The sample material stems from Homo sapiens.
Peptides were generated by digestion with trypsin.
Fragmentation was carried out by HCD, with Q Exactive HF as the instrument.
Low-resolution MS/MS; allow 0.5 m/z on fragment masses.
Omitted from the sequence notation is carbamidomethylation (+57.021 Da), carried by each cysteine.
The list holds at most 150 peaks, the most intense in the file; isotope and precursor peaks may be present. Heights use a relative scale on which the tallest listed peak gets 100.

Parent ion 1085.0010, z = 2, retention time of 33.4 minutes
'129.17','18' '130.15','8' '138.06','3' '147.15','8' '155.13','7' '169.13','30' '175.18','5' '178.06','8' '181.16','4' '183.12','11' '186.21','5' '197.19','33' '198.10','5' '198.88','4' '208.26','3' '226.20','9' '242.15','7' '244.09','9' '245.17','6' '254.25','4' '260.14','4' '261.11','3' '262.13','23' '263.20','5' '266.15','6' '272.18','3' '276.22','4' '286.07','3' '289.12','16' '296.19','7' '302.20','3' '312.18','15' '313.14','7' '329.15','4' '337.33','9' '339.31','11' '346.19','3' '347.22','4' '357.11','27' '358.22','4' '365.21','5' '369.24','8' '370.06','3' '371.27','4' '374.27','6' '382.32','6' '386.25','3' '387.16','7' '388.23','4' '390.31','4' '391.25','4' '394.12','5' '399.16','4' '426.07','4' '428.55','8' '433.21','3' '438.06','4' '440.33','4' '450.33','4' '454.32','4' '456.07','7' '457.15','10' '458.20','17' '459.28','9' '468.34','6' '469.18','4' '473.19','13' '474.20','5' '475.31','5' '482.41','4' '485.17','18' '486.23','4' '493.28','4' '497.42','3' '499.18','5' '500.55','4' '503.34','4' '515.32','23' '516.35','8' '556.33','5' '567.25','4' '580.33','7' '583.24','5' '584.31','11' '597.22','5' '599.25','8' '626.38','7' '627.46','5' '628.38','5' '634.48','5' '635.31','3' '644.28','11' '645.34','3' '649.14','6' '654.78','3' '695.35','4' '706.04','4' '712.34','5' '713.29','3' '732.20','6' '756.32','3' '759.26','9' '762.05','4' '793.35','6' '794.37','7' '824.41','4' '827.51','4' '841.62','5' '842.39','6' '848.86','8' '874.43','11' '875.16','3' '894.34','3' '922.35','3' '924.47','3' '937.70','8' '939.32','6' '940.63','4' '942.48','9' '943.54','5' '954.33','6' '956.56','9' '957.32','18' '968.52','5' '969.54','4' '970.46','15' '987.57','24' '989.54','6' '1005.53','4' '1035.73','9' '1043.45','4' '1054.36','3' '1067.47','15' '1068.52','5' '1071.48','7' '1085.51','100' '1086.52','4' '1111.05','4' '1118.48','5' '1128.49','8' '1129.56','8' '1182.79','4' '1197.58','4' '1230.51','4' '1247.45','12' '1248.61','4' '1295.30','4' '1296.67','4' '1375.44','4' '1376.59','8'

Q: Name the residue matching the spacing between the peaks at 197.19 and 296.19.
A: The gap amounts to 99.00; the matching residue is valine (V) at residue mass 99.07.

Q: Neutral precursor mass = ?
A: 2167.987 Da, found by subtracting 1.00728 from the m/z and multiplying the difference by 2.

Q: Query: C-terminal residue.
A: Lysine, i.e. K.

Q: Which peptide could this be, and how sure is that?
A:
1. VPVCQPLKEEDDDEGPVDK (prob. 99%)

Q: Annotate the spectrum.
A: y_1-18 (129.17) | y_1 (147.15) | a_2 (169.13) | b_2 (197.19) | y_2 (262.13) | b_3 (296.19) | y_4 (458.20) | y_5 (515.32) | y_5+i (516.35) | a_5 (556.33) | b_5-17 (567.25) | b_5 (584.31) | y_6 (644.28) | y_6+i (645.34) | y_7 (759.26) | b_7 (794.37) | y_8 (874.43) | y_9 (989.54) | y_10 (1118.48) | y_11-17 (1230.51) | y_11 (1247.45) | y_11+i (1248.61)

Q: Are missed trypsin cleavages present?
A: 1 found, after K8.

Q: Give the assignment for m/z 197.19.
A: m/z 197.19: b_2, the first 2 residues (VP), charge 1+.

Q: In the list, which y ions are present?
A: y1, y2, y4, y5, y6, y7, y8, y9, y10 and y11.

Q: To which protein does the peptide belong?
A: Zinc finger protein 687 (ZNF687, Q8N1G0), residues 278 to 296.